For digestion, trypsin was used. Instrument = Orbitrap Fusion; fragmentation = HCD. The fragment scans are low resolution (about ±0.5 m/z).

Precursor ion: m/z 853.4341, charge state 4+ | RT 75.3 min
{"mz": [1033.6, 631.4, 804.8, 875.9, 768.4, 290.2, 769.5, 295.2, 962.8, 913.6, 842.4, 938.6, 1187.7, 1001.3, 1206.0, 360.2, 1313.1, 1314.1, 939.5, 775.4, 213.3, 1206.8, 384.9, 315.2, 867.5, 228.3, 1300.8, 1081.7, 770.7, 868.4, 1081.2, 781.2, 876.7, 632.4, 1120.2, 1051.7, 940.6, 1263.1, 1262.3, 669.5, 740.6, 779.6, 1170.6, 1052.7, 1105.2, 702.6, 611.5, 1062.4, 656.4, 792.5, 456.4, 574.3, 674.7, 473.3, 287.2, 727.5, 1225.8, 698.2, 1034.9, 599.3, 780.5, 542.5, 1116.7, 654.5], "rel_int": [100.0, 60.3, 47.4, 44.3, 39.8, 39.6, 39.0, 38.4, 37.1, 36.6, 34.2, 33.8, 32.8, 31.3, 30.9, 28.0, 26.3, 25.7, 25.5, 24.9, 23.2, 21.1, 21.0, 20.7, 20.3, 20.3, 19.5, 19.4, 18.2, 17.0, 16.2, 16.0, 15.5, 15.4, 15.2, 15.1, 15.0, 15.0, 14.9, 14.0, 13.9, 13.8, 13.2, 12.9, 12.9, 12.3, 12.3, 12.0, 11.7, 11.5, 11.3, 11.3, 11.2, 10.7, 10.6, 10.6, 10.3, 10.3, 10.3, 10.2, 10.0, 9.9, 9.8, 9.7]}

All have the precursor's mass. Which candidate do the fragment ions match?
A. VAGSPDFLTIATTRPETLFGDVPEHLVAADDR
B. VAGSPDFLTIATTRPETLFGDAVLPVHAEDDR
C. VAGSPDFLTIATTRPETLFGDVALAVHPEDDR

C - VAGSPDFLTIATTRPETLFGDVALAVHPEDDR. Per candidate, the matched b and y ions number 15 for A, 17 for B and 21 for C.

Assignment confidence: near certain, 99%
Fragment annotation: y5 (631.4), y24³⁺ (875.9), y6 (768.4), y2 (290.2), y25³⁺ (913.6), y8 (938.6), y22²⁺ (1206.0), y24²⁺ or b26-H2O²⁺ (1313.1), y8+i (939.5), y6²⁺ (384.9), b4 (315.2), y7 (867.5), b3 (228.3), y30³⁺ (1081.2), y5+i (632.4), y9 (1051.7), y23²⁺ (1262.3), y11²⁺ (611.5), b7-H2O (656.4)